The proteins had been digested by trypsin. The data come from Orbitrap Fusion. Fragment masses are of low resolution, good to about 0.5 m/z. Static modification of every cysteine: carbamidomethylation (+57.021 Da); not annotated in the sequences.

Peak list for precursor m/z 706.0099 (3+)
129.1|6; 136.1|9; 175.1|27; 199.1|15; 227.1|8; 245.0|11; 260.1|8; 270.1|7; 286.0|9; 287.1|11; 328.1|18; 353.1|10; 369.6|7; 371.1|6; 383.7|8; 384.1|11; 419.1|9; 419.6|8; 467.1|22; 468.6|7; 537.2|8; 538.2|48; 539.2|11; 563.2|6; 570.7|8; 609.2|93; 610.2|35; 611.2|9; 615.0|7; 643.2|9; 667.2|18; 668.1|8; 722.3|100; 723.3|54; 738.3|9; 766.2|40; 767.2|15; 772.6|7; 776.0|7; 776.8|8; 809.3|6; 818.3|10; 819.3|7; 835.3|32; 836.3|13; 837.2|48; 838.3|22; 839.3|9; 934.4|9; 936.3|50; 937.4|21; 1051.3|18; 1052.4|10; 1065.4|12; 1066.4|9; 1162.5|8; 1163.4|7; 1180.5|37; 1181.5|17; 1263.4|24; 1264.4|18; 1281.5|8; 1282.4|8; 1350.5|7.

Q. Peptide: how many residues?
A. Its length is 19 residues.

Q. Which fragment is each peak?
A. y1 at 175.1; y3 at 467.1; y4 at 538.2; y4++ at 270.1; y5 at 609.2; y6 at 722.3; y7 at 835.3; y9 at 1065.4; y10 at 1180.5; y12 at 1350.5; b3 at 353.1; b6 at 667.2; b7 at 766.2; b7++ at 384.1; b8 at 837.2; b8++ at 419.1; b10 at 1051.3; b12 at 1281.5; y2-H2O at 286.0; y2-NH3 at 287.1; y7-NH3 at 818.3; b12-H2O at 1263.4; a7 at 738.3; a8 at 809.3; y8 or b9 at 936.3; imm(Y) at 136.1; y4 isotope at 539.2; b6 isotope at 668.1; y6 isotope at 723.3; b7 isotope at 767.2; y7 isotope at 836.3; b8 isotope at 838.3; b10 isotope at 1052.4; y9 isotope at 1066.4; y10 isotope at 1181.5; b12-H2O isotope at 1264.4; b12 isotope at 1282.4

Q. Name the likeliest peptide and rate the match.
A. HTNPCGVAVDETILAAYER, 0.99

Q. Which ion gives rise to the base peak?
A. m/z 722.3, ion y6, the last 6 residues (LAAYER), charge 1+.

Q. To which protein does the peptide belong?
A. Bifunctional purine biosynthesis protein PurH (purH, Q116T4), residues 281 to 299.

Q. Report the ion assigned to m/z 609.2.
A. It is y5 at m/z 609.2: the last 5 residues (AAYER), charge 1+.